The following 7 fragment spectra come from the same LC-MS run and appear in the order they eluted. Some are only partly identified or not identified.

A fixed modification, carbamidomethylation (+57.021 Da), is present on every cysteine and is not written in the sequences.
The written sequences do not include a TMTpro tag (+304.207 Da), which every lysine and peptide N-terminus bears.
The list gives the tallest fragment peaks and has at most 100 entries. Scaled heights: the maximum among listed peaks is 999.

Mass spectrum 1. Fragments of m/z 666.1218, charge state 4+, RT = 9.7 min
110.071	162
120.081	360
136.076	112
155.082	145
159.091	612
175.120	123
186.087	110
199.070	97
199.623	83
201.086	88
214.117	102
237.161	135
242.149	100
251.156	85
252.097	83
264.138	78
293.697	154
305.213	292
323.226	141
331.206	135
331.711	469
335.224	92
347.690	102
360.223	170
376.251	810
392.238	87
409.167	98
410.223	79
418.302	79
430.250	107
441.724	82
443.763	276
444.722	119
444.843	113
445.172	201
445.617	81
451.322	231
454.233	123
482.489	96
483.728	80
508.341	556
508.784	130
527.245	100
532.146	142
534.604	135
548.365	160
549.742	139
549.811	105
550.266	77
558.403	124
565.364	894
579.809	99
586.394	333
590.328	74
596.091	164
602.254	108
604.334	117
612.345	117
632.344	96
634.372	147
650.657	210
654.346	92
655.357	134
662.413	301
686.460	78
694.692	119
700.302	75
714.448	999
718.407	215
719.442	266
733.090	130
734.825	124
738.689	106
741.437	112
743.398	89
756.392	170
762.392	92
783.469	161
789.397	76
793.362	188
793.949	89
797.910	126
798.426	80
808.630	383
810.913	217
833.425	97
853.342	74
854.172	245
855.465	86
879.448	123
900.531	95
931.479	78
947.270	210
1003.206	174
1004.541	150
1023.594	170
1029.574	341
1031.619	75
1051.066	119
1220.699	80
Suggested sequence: APIQWEERN(+0.98)VTAIQGPGGK with an M+1 precursor
Confidence: 85%
Competing matches: something unlisted (confidence 15%)
Elemental formula: C106[13C]14H192N28[15N]4O35
Neutral mass: 2660.458 Da (M+1 peak)
Annotated peaks: 714.448: b4+ | 565.364: y3+ | 376.251: b1+ | 159.091: imm(W) | 508.341: y2+ | 331.711: y4++ | 1029.574: b6+ | 586.394: b3+ | 662.413: y4+ | 305.213: whole tag | 719.442: y5+ | 451.322: y1+ | 445.172: WEE internal | 756.392: b10-NH3++ | 360.223: y5++ | 558.403: a3+ | 900.531: b5+ | 1031.619: y8+

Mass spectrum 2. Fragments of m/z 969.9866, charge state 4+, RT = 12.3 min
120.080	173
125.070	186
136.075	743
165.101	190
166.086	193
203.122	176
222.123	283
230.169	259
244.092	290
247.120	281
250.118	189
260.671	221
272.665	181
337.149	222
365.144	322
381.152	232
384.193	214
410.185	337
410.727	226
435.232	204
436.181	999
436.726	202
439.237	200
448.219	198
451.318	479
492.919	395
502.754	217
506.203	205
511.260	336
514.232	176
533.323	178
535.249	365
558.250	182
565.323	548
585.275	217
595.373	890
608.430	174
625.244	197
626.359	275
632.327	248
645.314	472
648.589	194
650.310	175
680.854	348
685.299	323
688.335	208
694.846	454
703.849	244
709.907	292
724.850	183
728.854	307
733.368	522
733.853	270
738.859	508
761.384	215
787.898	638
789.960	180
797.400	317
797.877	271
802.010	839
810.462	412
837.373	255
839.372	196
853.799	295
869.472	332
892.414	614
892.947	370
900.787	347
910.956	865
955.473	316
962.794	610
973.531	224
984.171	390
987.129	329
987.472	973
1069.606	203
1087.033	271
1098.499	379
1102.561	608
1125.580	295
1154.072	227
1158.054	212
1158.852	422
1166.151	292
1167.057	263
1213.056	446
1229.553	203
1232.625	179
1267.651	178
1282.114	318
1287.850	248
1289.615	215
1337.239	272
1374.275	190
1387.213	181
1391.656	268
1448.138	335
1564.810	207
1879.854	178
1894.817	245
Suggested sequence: SPHWGSTYSVSVVETDYDQYALLYSQGSK with an M+1 precursor
Confidence: 90%
Elemental formula: C163[13C]14H261N37[15N]4O56
Neutral mass: 3875.917 Da (M+1 peak)
Annotated peaks: 436.181: YSQG internal | 595.373: y3+ | 910.956: b14++ | 136.075: imm(Y) | 787.898: b12-H2O++ | 451.318: y1+ | 645.314: b9-H2O++ | 694.846: b10-H2O++ | 1213.056: b19-H2O++ | 810.462: y5+ | 869.472: b5+ | 626.359: b3+ | 703.849: b10++ | 973.531: y6+ | 260.671: y2-H2O++ | 1289.615: b9-H2O+ | 1158.054: b18++ | 435.232: b5++

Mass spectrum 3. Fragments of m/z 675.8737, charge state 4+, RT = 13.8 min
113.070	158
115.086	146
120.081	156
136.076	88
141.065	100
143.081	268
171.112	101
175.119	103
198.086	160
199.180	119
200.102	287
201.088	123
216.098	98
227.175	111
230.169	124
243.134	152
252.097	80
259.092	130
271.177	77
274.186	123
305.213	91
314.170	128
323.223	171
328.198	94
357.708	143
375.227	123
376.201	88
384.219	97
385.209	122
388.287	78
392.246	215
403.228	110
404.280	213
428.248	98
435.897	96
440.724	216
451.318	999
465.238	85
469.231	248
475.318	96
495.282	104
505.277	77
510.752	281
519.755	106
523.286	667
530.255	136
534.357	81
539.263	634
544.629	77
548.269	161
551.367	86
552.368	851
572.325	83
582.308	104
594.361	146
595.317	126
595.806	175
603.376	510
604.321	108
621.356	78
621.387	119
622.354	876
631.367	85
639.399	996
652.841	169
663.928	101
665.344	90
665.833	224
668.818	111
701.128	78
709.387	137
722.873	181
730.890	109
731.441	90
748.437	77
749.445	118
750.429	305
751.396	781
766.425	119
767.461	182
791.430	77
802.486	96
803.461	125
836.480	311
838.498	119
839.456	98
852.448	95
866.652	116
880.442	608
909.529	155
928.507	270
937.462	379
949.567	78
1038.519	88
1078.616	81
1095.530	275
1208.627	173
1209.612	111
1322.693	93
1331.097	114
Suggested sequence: SMVEEGTGLRLLEAAAQSTK with an M+1 precursor
Confidence: 90%
Elemental formula: C103[13C]14H201N27[15N]4O38S
Neutral mass: 2699.466 Da (M+1 peak)
Annotated peaks: 451.318: y1+ | 639.399: y3+ | 622.354: b3+ | 552.368: y2+ | 751.396: b4+ | 523.286: b2+ | 880.442: b5+ | 937.462: b6+ | 750.429: y4-NH3+ | 200.102: AQ internal | 1095.530: b8+ | 143.081: AA internal | 392.246: b1+ | 767.461: y4+ | 1208.627: b9+ | 198.086: QS-H2O internal | 909.529: y6+ | 243.134: LE internal | 115.086: AA-CO internal | 594.361: a3+ | 259.092: EE internal | 314.170: LEA internal | 201.088: EA internal | 375.227: y4-H2O++ | 385.209: LEAA internal | 199.180: LL-CO internal | 621.387: y3-H2O+ | 838.498: y5+ | 749.445: y4-H2O+ | 227.175: LL internal | 730.890: b11-NH3++ | 171.112: GL internal | 216.098: QS internal | 852.448: a5+ | 305.213: whole tag | 1038.519: b7+ | 534.357: y2-H2O+ | 505.277: b2-H2O+

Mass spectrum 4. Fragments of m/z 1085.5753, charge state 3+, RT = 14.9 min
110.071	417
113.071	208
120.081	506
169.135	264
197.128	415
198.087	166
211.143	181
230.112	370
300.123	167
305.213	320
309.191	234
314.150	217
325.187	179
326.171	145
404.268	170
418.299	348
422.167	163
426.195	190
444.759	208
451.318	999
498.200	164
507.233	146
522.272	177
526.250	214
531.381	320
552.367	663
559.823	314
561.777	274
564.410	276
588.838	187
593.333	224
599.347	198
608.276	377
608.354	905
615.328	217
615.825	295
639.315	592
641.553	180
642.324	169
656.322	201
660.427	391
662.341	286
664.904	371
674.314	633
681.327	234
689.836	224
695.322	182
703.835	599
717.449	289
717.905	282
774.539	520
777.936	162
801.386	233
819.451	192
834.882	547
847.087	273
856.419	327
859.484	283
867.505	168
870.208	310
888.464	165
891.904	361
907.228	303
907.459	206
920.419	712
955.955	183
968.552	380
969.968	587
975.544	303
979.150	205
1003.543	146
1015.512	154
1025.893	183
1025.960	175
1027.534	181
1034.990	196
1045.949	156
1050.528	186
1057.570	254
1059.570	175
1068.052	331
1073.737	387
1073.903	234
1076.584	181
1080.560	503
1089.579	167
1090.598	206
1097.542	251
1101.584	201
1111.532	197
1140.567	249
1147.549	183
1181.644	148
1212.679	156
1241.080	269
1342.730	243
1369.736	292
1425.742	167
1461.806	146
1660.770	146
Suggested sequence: YDAMALGNHEFDNGVEGLIEPLLK with an M+1 precursor
Confidence: 85%
Competing matches: something unlisted (confidence 15%)
Elemental formula: C134[13C]14H231N31[15N]4O44S
Neutral mass: 3253.704 Da (M+1 peak)
Annotated peaks: 451.318: y1+ | 920.419: b14++ | 703.835: b10++ | 639.315: b9++ | 834.882: b12++ | 774.539: y4+ | 120.081: imm(F) | 110.071: imm(H) | 891.904: b13++ | 856.419: b5+ | 305.213: whole tag | 564.410: y2+ | 1057.570: y16++ | 1140.567: b8+ | 695.322: b10-NH3++ | 1025.960: b16-NH3++

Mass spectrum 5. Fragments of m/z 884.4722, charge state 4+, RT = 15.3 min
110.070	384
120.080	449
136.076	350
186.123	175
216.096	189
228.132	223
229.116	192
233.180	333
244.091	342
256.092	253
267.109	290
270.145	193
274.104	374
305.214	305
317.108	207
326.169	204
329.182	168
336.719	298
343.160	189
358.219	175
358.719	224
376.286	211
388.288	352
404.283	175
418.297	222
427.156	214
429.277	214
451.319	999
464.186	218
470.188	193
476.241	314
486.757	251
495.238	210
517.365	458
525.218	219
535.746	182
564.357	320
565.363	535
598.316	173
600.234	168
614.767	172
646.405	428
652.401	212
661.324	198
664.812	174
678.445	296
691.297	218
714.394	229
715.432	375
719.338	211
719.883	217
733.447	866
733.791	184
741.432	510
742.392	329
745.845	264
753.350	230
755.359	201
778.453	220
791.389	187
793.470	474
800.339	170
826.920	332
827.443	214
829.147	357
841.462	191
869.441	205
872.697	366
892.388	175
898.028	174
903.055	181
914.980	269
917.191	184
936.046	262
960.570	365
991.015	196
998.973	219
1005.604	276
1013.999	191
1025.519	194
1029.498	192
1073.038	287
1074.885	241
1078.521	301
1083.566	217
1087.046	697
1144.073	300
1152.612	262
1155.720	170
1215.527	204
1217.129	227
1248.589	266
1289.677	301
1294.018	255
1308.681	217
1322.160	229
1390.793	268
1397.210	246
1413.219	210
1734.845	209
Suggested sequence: VLESINVQM(+15.99)DENTLHEILNEVDLNK with an M+1 precursor
Confidence: 85%
Competing matches: something unlisted (confidence 15%)
Elemental formula: C140[13C]14H255N35[15N]4O52S
Neutral mass: 3533.860 Da (M+1 peak)
Annotated peaks: 451.319: y1+ | 733.447: b4+ | 1087.046: b16++ | 565.363: y2+ | 793.470: y4+ | 517.365: b2+ | 646.405: b3+ | 110.070: imm(H) | 715.432: b4-H2O+ | 960.570: b6+ | 305.214: whole tag | 1078.521: b16-NH3++ | 678.445: y3+ | 376.286: a1+ | 1013.999: b15-NH3++ | 343.160: NEV internal | 404.283: b1+ | 329.182: NTL internal

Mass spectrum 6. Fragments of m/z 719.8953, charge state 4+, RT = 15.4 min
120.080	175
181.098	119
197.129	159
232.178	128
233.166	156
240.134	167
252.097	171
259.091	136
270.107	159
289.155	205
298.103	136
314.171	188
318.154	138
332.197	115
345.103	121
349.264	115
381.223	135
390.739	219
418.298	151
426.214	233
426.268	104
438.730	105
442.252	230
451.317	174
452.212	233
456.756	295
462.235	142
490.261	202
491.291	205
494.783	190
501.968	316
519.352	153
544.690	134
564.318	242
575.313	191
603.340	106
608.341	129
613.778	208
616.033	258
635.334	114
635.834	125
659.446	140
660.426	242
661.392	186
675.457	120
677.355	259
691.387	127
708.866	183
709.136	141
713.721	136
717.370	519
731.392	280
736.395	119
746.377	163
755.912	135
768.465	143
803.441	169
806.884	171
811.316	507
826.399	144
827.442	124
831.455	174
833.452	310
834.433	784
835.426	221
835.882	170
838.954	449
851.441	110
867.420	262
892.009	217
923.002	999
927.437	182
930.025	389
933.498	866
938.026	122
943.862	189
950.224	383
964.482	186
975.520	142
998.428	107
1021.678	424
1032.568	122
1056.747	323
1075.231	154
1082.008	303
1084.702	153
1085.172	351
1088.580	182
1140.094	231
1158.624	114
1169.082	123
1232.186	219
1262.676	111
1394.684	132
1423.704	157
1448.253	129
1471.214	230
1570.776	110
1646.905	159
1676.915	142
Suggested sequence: WVDEVVPAAPYVTTLETLDK + a sodium ion in place of a proton (+21.982 Da) (site open)
Confidence: 40%
Competing matches: something unlisted (confidence 60%)
Neutral mass: 2875.552 Da
Annotated peaks: 923.002: y14++ | 933.498: b5+ | 834.433: b4+ | 838.954: y12++ | 564.318: y7-H2O++ | 390.739: y4++ | 491.291: b1+ | 451.317: y1+ | 803.441: y11++ | 240.134: PAA internal | 1676.915: y12+ | 1032.568: b6+

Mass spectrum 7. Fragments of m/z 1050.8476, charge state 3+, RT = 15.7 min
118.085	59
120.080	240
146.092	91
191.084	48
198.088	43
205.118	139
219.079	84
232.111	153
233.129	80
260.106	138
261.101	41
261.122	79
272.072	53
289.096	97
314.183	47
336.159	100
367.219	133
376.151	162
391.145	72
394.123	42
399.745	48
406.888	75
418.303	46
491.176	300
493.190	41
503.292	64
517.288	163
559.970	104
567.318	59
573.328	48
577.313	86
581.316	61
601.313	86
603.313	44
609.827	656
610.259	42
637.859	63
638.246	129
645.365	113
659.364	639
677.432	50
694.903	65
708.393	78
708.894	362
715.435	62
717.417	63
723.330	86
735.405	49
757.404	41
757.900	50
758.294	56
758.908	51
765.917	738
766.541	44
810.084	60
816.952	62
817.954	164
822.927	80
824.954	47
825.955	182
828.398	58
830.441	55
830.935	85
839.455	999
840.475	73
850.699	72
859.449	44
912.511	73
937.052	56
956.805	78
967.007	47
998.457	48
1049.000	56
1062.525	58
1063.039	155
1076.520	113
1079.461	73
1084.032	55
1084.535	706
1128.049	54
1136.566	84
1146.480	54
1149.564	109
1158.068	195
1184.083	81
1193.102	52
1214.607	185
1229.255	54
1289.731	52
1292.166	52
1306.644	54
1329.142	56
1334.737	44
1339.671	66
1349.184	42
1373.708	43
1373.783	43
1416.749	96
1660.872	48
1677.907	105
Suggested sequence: RRDTAQ(+0.98)QGVVNFPYDDFIQCVMSV
Confidence: 30%
Competing matches: RR(+0.98)DTAQQGVVNFPYDDFIQCVMSV (confidence 20%); something unlisted (confidence 50%)
The fragments leave the site open.
Neutral mass: 3149.521 Da
Annotated peaks, assuming the first: 839.455: b12++ | 765.917: b11++ | 1084.535: b16++ | 609.827: b8++ | 659.364: b9++ | 708.894: b10++ | 491.176: PYDD internal | 120.080: imm(F) | 1158.068: b17++ | 1214.607: b18++ | 517.288: b6++ | 376.151: PYD internal | 232.111: CV-CO internal | 205.118: y2+ | 260.106: CV internal | 638.246: PYDDF internal | 1149.564: b17-NH3++ | 1677.907: b12+ | 336.159: y3+ | 289.096: QC internal | 601.313: b8-NH3++ | 830.935: b12-NH3++ | 219.079: MS internal | 233.129: PY-CO internal | 261.122: PY internal | 391.145: CVM internal | 581.316: b7++ | 118.085: y1+ | 830.441: b12-H2O++ | 757.900: b11-NH3++ isotope | 191.084: MS-CO internal | 1660.872: b12-NH3+ | 394.123: YDD internal | 757.404: b11-NH3++ | 261.101: QC-CO internal

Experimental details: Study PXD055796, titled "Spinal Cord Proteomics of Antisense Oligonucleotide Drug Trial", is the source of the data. The biological source of the sample is Homo sapiens. The proteins were cleaved with trypsin. Run on Orbitrap Astral, fragmented with HCD.